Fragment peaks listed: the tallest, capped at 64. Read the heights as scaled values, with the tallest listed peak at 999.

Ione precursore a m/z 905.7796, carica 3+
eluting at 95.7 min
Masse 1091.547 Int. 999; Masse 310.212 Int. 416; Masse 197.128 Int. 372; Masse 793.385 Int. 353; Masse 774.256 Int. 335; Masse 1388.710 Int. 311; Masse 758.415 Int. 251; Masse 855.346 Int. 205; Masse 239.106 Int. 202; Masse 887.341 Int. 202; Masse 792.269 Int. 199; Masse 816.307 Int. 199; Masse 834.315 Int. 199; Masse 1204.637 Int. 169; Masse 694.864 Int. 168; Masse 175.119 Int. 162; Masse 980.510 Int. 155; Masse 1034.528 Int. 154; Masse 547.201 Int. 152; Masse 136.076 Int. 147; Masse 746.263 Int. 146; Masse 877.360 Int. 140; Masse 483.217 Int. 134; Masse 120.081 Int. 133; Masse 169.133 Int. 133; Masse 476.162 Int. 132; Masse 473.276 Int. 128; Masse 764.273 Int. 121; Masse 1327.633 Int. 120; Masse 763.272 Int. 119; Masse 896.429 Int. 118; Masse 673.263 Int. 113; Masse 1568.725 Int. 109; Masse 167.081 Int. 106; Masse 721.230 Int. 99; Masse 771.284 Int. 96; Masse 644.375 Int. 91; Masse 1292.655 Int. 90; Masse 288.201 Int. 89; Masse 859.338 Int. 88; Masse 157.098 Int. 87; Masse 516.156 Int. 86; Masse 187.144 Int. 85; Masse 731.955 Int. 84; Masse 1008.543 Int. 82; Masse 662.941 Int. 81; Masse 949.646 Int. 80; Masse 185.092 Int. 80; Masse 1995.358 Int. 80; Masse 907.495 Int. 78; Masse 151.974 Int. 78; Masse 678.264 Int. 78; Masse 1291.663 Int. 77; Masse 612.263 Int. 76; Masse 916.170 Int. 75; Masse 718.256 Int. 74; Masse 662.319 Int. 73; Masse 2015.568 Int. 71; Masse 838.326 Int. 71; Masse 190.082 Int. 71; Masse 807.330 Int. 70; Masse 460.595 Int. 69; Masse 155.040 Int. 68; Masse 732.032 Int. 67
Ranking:
* PVLYPQEQENEPSIGEFNEQVLR [0.99]
PTMs: none; Calculated monoisotopic mass: 2714.3188 Da; Explained intensity: 46%; Protein match: Serine/threonine-protein kinase SIK2 (SIK2, Q9H0K1); Protein positions: 280-302; Neutral mass: 2714.317 Da; Order taken from the database: P1-V2, P5-E11, E16-F17, E19-V21
Peaks accounted for:
Masse 1091.547 Int. 999 y9; Masse 310.212 Int. 416 b3; Masse 197.128 Int. 372 b2; Masse 793.385 Int. 353 ?; Masse 774.256 Int. 335 ?; Masse 1388.710 Int. 311 y12; Masse 758.415 Int. 251 y6; Masse 855.346 Int. 205 ?; Masse 239.106 Int. 202 ?; Masse 887.341 Int. 202 ?; Masse 792.269 Int. 199 ?; Masse 816.307 Int. 199 ?; Masse 834.315 Int. 199 ?; Masse 1204.637 Int. 169 y10; Masse 694.864 Int. 168 y12++; Masse 175.119 Int. 162 y1; Masse 980.510 Int. 155 ?; Masse 1034.528 Int. 154 y8; Masse 547.201 Int. 152 ?; Masse 136.076 Int. 147 Imm-Y; Masse 746.263 Int. 146 ?; Masse 877.360 Int. 140 ?; Masse 483.217 Int. 134 int PQEQ; Masse 120.081 Int. 133 Imm-F; Masse 169.133 Int. 133 a2; Masse 476.162 Int. 132 ?; Masse 473.276 Int. 128 b4; Masse 764.273 Int. 121 ?; Masse 1327.633 Int. 120 ?; Masse 763.272 Int. 119 ?; Masse 896.429 Int. 118 ?; Masse 673.263 Int. 113 ?; Masse 1568.725 Int. 109 ?; Masse 167.081 Int. 106 int PS-H2O; Masse 721.230 Int. 99 ?; Masse 771.284 Int. 96 ?; Masse 644.375 Int. 91 y5; Masse 1292.655 Int. 90 y11 iso1; Masse 288.201 Int. 89 y2; Masse 859.338 Int. 88 ?; Masse 157.098 Int. 87 int PS-CO; Masse 516.156 Int. 86 ?; Masse 187.144 Int. 85 ?; Masse 731.955 Int. 84 ?; Masse 1008.543 Int. 82 ?; Masse 662.941 Int. 81 ?; Masse 949.646 Int. 80 ?; Masse 185.092 Int. 80 int PS; Masse 1995.358 Int. 80 ?; Masse 907.495 Int. 78 ?; Masse 151.974 Int. 78 ?; Masse 678.264 Int. 78 ?; Masse 1291.663 Int. 77 y11; Masse 612.263 Int. 76 int PQEQE; Masse 916.170 Int. 75 ?; Masse 718.256 Int. 74 ?; Masse 662.319 Int. 73 ?; Masse 2015.568 Int. 71 ?; Masse 838.326 Int. 71 ?; Masse 190.082 Int. 71 ?; Masse 807.330 Int. 70 ?; Masse 460.595 Int. 69 ?; Masse 155.040 Int. 68 ?; Masse 732.032 Int. 67 ?

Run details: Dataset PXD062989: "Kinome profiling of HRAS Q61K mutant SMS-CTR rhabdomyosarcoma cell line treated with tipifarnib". The biological material was derived from Homo sapiens. Cell lysates (1 mg protein) enriched on multiplexed kinase inhibitor beads, eluted, reduced/alkylated, trypsin digested, C18 desalted; 120-min nanoLC gradient on 25 cm EASY-Spray C18, Orbitrap Exploris 480 DDA HCD. The sample: strain: SMS-CTR; material: rhabdomyosarcoma cell line; genotype: HRAS Q61K mutant; extract: multiplexed kinase inhibitor bead enrichment. The enzyme used for digestion was trypsin. Fragmentation type: HCD.